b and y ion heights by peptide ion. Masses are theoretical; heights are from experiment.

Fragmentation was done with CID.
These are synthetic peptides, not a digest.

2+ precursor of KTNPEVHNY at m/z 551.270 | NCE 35
182.081 1 y1
221.126 1 b4++
230.150 2 b2
296.124 16 y2
344.193 5 b3
379.677 1 y6++
403.711 21 b7++
433.183 23 y3
441.246 1 b4
460.733 100 b8++
487.222 1 y8++
532.251 17 y4
570.288 12 b5
661.294 1 y5
669.357 18 b6
758.347 31 y6
806.416 45 b7
872.390 16 y7
920.458 1 b8
973.437 28 y8

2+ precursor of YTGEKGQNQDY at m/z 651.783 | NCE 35
182.081 1 y1
265.118 21 b2
290.142 1 b5++
297.108 20 y2
322.140 1 b3
382.682 1 b7++
425.167 7 y3
439.704 3 b8++
451.182 13 b4
491.217 1 y8++
503.733 10 b9++
519.728 10 y9++
539.210 22 y4
561.247 100 b10++
570.252 30 y10++
579.277 13 b5
636.299 5 b6
667.268 1 y5
724.290 11 y6
764.357 34 b7
852.385 13 y7
878.400 19 b8
981.427 2 y8
1006.459 32 b9
1038.449 40 y9
1121.486 6 b10
1139.496 3 y10

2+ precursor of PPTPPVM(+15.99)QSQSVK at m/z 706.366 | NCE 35
246.181 2 y2
296.160 24 b3
333.213 6 y3
338.685 1 y6++
393.213 1 b4
412.203 1 y7++
461.272 2 y4
490.266 1 b5
510.263 8 y9++
548.304 3 y5
558.790 100 y10++
589.334 11 b6
609.313 26 y11++
657.840 14 y12++
676.362 11 y6
736.370 5 b7
823.398 6 y7
864.428 6 b8
922.466 4 y8
951.460 5 b9
1019.519 18 y9
1079.519 5 b10
1116.572 66 y10
1166.551 6 b11
1217.620 9 y11
1265.620 12 b12
1314.672 2 y12

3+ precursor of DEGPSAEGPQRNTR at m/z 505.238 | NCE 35
175.119 1 y1
245.077 11 b2
273.659 1 y4++
302.098 3 b3
337.688 1 y5++
386.215 1 y6++
390.210 1 y3
399.151 1 b4
414.725 5 y7++
479.247 8 y8++
486.183 1 b5
514.765 3 y9++
557.220 1 b6
558.281 3 y10++
562.752 1 b11++
606.808 12 y11++
619.773 1 b12++
635.318 100 y12++
670.297 1 b13++
686.263 1 b7
699.840 1 y13++
743.284 1 b8
828.443 1 y7
840.337 1 b9
968.396 1 b10

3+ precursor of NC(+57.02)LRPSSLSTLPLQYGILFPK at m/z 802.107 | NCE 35
244.166 6 y2
275.081 3 b2
309.205 1 y5++
321.163 1 b5++
364.679 1 b6++
388.165 1 b3
391.234 24 y3
408.195 1 b7++
419.247 1 y7++
464.737 4 b8++
483.276 2 y8++
504.318 5 y4
508.253 4 b9++
544.266 8 b4
558.777 9 b10++
588.345 56 y10++
615.319 100 b11++
617.402 14 y5
641.319 1 b5
644.887 7 y11++
663.845 7 b12++
674.424 10 y6
695.411 7 y12++
720.387 12 b13++
728.351 7 b6
738.927 5 y13++
784.417 52 b14++
795.469 2 y14++
815.383 3 b7
837.487 15 y7
865.948 14 b15++
882.501 3 y16++
894.459 13 b16++
928.467 4 b8
931.027 6 y17++
951.001 16 b17++
965.545 12 y8
1007.543 32 b18++
1009.078 10 y18++
1015.499 12 b9
1065.620 8 y19++
1078.630 4 y9
1081.077 18 b19++
1116.547 12 b10
1129.604 5 b20++
1145.635 1 y20++
1175.682 77 y10
1229.631 23 b11
1288.766 1 y11
1326.683 1 b12
1389.814 1 y12
1439.767 1 b13
1476.846 1 y13

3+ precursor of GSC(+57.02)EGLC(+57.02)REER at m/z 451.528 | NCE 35
145.061 4 b2
175.119 1 y1
217.106 1 y3++
295.156 2 y4++
304.162 5 y2
305.091 3 b3
375.172 5 y5++
431.714 3 y6++
434.134 5 b4
460.224 24 y7++
460.689 13 b8++
491.155 1 b5
524.746 34 y8++
525.211 25 b9++
589.732 1 b10++
604.761 100 y9++
764.270 1 b7
920.371 1 b8
1048.484 1 y8
1049.414 1 b9